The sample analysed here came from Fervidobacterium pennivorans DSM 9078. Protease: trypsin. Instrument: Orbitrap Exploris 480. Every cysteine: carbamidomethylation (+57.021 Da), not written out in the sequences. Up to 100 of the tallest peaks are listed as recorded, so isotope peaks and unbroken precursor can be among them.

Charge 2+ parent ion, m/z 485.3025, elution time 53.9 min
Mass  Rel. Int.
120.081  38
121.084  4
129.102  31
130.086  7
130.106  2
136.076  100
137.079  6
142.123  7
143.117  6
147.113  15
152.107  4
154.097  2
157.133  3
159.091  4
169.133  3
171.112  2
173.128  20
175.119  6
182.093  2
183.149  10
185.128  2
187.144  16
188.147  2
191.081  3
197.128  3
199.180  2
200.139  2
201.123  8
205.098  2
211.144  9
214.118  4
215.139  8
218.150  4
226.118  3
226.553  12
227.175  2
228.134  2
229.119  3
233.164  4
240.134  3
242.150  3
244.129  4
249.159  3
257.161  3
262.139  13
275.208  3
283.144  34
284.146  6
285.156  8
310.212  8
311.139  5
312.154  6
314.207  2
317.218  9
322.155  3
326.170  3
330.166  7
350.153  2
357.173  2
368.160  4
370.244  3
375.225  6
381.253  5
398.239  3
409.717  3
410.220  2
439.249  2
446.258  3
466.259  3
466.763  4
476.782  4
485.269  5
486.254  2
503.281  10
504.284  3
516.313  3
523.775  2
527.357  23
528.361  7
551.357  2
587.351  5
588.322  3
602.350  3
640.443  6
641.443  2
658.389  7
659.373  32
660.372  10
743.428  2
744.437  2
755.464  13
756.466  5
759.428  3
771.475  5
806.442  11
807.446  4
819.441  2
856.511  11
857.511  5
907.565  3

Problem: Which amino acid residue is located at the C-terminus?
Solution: Lysine, K.

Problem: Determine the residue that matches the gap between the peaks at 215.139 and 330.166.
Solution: Gap of 115.027 observed, consistent with residue mass 115.027 for aspartate (D).

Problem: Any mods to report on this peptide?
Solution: No, nothing to report.

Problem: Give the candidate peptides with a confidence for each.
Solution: LTDIPIVAK, probability 0.99

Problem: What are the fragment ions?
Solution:
  129.102 y1-H2O+
  130.086 y1-NH3+
  130.106 y1-H2O+ isotope
  147.113 y1+
  187.144 a2+
  188.147 a2+ isotope
  197.128 b2-H2O+
  200.139 y2-H2O+
  201.123 y2-NH3+
  215.139 b2+
  218.150 y2+
  310.212 internal PIV
  312.154 b3-H2O+
  317.218 y3+
  326.170 internal DIP
  330.166 b3+
  527.357 y5+
  528.361 y5+ isotope
  640.443 y6+
  641.443 y6+ isotope
  755.464 y7+
  756.466 y7+ isotope
  856.511 y8+
  857.511 y8+ isotope
Probable co-eluting peptide: QAIAALIDR (2+), giving y1+ 175.119, y4+ 516.313, y5+ 587.351, y6+ 658.389, y7+ 771.475